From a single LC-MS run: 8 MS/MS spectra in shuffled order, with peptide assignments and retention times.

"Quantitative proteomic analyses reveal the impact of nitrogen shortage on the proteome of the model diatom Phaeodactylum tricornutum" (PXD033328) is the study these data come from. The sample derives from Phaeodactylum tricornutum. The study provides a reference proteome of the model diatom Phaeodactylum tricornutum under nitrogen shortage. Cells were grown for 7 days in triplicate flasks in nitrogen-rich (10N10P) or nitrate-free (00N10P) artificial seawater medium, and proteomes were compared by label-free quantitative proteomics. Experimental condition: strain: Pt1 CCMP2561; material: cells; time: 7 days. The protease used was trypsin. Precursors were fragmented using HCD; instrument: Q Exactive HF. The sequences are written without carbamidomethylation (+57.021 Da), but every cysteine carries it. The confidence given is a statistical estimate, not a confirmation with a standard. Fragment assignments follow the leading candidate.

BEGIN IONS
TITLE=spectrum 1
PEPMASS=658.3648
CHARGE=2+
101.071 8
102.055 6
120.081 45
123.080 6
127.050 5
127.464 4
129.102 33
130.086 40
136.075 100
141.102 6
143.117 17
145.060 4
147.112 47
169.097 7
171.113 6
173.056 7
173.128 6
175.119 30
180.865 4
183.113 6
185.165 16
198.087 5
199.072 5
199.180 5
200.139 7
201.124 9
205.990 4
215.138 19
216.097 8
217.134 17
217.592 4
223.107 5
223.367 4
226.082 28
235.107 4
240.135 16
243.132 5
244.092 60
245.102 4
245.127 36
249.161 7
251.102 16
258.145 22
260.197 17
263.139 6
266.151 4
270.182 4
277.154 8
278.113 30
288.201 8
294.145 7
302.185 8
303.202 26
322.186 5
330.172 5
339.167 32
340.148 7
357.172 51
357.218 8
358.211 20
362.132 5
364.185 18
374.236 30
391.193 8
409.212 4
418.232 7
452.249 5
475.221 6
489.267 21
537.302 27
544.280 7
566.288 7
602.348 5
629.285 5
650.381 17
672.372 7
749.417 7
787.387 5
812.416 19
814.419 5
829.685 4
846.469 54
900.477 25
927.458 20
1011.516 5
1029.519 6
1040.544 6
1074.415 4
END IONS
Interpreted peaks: 147.112 y1 | 303.202 y3 | 418.232 y4 | 489.267 y5 | 602.348 y6 | 749.417 y7 | 846.469 y8 | 244.092 b2 | 357.172 b3 | 129.102 y1-H2O | 130.086 y1-NH3 | 226.082 b2-H2O | 339.167 b3-H2O | 340.148 b3-NH3 | 452.249 b4-H2O | 101.071 a1 | 216.097 a2 | 358.211 int(IPF) | 120.081 F immonium
Candidate: QDLIPFIADGVK (prob. 99%)
tR = 91.8 min

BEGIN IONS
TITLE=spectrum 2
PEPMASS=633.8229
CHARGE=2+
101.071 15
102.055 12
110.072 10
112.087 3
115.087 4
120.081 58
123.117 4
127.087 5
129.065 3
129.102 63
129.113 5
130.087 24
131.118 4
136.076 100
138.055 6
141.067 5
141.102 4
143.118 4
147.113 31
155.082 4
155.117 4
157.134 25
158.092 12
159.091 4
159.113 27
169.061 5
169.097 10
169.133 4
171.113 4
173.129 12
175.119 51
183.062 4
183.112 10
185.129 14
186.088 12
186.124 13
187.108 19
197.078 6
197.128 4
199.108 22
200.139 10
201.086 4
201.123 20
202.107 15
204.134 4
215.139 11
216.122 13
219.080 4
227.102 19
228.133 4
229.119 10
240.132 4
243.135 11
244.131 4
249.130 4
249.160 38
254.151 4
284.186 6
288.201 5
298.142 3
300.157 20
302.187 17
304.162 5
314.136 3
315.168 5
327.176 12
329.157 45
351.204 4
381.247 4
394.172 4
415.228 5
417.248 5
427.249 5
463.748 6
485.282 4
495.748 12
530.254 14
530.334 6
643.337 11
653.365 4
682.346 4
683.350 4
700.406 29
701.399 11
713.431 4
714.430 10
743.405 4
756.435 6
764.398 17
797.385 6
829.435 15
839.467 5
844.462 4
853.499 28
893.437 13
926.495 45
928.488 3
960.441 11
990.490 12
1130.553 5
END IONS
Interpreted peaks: 175.119 y1 | 304.162 y2 | 417.248 y3 | 530.334 y4 | 764.398 y6 | 893.437 y7 | 990.490 y8 | 495.748 y8++ | 158.092 y1-NH3 | 926.495 y8-CH4SO | 463.748 y8-CH4SO++ | 249.160 a2 | 314.136 int(PES) | 102.055 E immonium | 112.087 R-NH3 immonium | 129.113 R immonium | 136.076 Y immonium
Candidate: YLPESM[Oxidation]LIER (prob. 99%)
tR = 47.7 min

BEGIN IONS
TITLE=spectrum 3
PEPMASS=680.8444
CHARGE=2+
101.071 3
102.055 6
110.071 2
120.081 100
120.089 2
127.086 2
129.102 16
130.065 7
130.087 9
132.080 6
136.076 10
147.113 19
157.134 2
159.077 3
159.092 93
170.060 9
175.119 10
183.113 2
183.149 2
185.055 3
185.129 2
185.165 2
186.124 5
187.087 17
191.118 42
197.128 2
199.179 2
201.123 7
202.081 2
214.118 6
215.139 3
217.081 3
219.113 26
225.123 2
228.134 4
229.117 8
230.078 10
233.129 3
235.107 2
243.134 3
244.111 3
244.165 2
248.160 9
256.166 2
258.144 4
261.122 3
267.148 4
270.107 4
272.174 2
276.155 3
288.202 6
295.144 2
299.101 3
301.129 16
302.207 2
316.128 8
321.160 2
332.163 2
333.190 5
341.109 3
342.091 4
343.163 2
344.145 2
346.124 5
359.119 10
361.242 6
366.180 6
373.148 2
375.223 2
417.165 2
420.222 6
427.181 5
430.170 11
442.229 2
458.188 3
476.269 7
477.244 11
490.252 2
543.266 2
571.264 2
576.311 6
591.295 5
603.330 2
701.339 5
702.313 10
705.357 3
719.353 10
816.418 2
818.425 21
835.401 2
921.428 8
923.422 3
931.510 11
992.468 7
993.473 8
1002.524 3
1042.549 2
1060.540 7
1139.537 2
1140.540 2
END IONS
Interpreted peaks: 147.113 y1 | 248.160 y2 | 361.242 y3 | 476.269 y4 | 591.295 y5 | 719.353 y6 | 818.425 y7 | 931.510 y8 | 1060.540 y9 | 301.129 b3 | 430.170 b4 | 129.102 y1-H2O | 130.087 y1-NH3 | 701.339 y6-H2O | 1042.549 y9-H2O | 343.163 int(VQD) | 344.145 int(DDL) | 359.119 int(QDD) | 373.148 int(GWE) | 458.188 int(VQDD) | 101.071 Q immonium | 102.055 E immonium | 159.092 W immonium
Candidate: GGWELVQDDLTK (prob. 90%)
Likely also present: AFFASEEVGSWK, charge 2, m/z 679.33; its peaks: 219.113 b2 | 333.190 y2 | 366.180 b3 | 420.222 y3 | 477.244 y4 | 576.311 y5 | 705.357 y6 | 921.428 y8 | 992.468 y9 | 1139.537 y10
tR = 70.0 min

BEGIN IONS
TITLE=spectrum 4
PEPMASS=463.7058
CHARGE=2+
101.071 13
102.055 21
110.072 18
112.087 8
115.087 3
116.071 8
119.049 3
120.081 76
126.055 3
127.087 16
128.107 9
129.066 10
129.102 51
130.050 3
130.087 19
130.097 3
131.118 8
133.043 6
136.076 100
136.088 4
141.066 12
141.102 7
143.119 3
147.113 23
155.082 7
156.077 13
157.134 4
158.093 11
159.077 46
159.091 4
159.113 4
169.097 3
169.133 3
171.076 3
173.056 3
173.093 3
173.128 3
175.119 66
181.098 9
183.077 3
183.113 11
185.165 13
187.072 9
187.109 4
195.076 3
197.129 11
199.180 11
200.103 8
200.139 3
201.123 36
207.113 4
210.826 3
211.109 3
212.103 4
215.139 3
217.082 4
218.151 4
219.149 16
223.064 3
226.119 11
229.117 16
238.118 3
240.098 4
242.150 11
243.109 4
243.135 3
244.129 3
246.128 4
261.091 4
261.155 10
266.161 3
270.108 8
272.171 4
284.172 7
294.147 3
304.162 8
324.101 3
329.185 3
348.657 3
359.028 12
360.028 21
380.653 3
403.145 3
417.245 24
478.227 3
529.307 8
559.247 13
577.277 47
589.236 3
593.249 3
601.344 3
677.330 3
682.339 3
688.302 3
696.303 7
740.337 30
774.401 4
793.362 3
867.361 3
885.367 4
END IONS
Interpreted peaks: 175.119 y1 | 304.162 y2 | 417.245 y3 | 577.277 y4 | 740.337 y5 | 187.072 b2 | 158.093 y1-NH3 | 793.362 y6-H2O | 159.077 a2 | 102.055 E immonium | 112.087 R-NH3 immonium | 133.043 C(cam) immonium | 136.076 Y immonium
Candidate: DAYCLER (prob. 95%)
tR = 20.7 min

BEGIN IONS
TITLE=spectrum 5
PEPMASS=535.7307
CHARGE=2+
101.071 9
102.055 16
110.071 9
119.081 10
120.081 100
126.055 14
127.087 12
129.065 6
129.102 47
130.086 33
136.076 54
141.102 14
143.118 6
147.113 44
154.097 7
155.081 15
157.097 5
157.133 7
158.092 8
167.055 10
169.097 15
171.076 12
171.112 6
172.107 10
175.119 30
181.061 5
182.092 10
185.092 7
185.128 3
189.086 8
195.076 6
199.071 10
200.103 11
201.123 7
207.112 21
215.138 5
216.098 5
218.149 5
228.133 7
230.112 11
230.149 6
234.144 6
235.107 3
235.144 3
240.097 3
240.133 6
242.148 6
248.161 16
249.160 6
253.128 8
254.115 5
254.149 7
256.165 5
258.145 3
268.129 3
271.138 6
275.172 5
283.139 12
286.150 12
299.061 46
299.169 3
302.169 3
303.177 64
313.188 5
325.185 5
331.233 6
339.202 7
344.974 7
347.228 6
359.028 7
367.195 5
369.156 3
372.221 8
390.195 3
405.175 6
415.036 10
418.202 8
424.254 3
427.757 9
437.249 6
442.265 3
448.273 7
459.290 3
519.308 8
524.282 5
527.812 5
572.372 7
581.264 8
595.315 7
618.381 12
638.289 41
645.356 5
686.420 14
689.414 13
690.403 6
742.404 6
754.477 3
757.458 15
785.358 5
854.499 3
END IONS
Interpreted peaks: 175.119 y1 | 303.177 y2 | 418.202 y3 | 581.264 y4 | 638.289 y5 | 785.358 y6 | 199.071 b2 | 158.092 y1-NH3 | 286.150 y2-NH3 | 181.061 b2-H2O | 171.076 a2 | 101.071 Q immonium | 120.081 F immonium | 136.076 Y immonium
Candidate: [Gln->pyro-Glu]-QSSFGYDQR (prob. 99%)
Likely also present: ESPANLQALK, charge 2, m/z 535.80; its peaks: 147.113 y1 | 331.233 y3 | 459.290 y4 | 572.372 y5 | 686.420 y6 | 757.458 y7
tR = 28.5 min

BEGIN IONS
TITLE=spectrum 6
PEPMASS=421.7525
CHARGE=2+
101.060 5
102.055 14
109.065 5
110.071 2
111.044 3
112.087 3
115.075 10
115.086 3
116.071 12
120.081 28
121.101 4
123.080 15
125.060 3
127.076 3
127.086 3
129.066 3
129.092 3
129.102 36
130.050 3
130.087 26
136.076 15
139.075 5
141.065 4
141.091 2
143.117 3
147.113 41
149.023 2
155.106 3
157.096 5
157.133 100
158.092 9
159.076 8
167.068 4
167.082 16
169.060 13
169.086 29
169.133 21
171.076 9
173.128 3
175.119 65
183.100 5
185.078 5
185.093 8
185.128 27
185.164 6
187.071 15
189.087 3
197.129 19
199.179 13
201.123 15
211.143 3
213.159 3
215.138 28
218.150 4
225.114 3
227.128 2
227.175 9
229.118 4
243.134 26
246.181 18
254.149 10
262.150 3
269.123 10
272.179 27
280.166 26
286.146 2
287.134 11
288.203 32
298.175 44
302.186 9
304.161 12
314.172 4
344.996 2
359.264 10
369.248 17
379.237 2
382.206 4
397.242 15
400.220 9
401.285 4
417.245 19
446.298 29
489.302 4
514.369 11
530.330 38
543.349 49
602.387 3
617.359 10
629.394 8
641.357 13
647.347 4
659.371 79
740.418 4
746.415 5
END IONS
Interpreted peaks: 147.113 y1 | 246.181 y2 | 359.264 y3 | 446.298 y4 | 543.349 y5 | 272.179 y5++ | 187.071 b2 | 129.102 y1-H2O | 130.087 y1-NH3 | 215.138 y4-NH3++ | 169.060 b2-H2O | 102.055 a1 | 159.076 a2 | 280.166 int(LPS-H2O) | 298.175 int(LPS) | 397.242 int(PSLV)
Candidate: EGLPSLVK (prob. 99%)
tR = 43.2 min

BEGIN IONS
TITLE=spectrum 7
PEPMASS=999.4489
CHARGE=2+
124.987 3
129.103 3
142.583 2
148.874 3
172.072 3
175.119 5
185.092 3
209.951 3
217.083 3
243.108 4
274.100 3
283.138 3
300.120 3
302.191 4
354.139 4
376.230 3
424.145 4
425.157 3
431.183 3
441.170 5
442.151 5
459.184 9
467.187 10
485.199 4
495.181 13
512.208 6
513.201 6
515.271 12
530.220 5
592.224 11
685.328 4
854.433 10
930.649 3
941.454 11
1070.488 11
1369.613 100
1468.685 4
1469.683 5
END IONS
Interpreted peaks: 175.119 y1 | 515.271 y4 | 854.433 y7 | 941.454 y8 | 1070.488 y9 | 1369.613 y12 | 1468.685 y13 | 217.083 b2 | 274.100 b3 | 459.184 b5 | 530.220 b6 | 441.170 b5-H2O | 442.151 b5-NH3 | 512.208 b6-H2O | 513.201 b6-NH3 | 172.072 int(GN) | 185.092 int(PS) | 243.108 int(NQ) | 283.138 int(QPG) | 300.120 int(PSD) | 1469.683 y13 iso1
Candidate: SEGNAAVPSDESPNQPGWR (prob. 99%)
tR = 29.6 min

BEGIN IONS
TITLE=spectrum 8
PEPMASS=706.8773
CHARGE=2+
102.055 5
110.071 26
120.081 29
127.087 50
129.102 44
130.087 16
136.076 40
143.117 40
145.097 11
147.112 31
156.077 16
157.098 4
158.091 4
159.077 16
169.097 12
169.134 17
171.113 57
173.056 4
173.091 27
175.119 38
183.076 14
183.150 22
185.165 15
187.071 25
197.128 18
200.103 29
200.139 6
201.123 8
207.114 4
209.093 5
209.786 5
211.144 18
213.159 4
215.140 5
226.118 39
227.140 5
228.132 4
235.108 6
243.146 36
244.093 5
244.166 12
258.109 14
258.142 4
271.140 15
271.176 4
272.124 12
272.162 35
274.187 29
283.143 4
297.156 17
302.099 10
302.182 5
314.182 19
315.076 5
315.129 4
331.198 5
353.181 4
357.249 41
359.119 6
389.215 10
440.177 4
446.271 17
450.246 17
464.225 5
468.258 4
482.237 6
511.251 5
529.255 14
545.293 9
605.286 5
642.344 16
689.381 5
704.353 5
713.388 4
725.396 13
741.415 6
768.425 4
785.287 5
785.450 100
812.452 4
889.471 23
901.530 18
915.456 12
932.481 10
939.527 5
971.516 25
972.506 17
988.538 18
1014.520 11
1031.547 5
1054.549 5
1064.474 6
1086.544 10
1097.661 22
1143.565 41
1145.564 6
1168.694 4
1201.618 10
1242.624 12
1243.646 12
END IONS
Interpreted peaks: 175.119 y1 | 446.271 y4 | 785.450 y7 | 971.516 y9 | 1086.544 y10 | 1143.565 y11 | 1242.624 y12 | 171.113 b2 | 158.091 y1-NH3 | 271.176 y2-NH3 | 768.425 y7-NH3 | 143.117 a2 | 228.132 int(AVG) | 272.124 int(VGD) | 272.162 int(SAL) | 302.099 int(DGE) | 359.119 int(GDGE) | 102.055 E immonium
Candidate: VAVGDGEPIESALR (prob. 90%)
tR = 50.3 min